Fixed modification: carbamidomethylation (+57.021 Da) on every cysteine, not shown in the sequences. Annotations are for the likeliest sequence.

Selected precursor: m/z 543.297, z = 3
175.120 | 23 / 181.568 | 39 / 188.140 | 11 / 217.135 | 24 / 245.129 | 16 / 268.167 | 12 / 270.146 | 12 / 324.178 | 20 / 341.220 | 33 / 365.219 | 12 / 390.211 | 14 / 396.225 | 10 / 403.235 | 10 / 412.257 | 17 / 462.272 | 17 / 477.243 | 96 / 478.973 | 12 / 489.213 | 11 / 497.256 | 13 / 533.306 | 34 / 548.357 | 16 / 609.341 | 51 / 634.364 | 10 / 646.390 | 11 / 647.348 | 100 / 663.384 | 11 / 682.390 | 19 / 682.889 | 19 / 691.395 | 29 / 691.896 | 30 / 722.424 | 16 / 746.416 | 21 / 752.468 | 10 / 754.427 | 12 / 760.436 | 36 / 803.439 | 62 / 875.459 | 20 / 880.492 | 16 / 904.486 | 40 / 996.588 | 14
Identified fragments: 760.436 y6 | 175.120 y1 | 548.357 y4 | 268.167 b2 | 663.384 y5 | 396.225 b3
Candidate: PK(+42.01)QLETEPDLFIR
Match confidence: 85%
Modified residues: acetylation on K2; Monoisotopic mass: 1626.8617 Da; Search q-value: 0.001; Precursor neutral mass: 1626.869 Da; Peptide ends: one end was not made by the enzyme

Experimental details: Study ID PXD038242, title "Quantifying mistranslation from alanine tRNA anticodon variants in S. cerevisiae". Origin (species): Saccharomyces cerevisiae. Experimental condition: material: cells; medium: medium lacking leucine and uracil. Proteins were proteolysed with trypsin. MS2 spectra: HCD, acquired on Orbitrap Eclipse.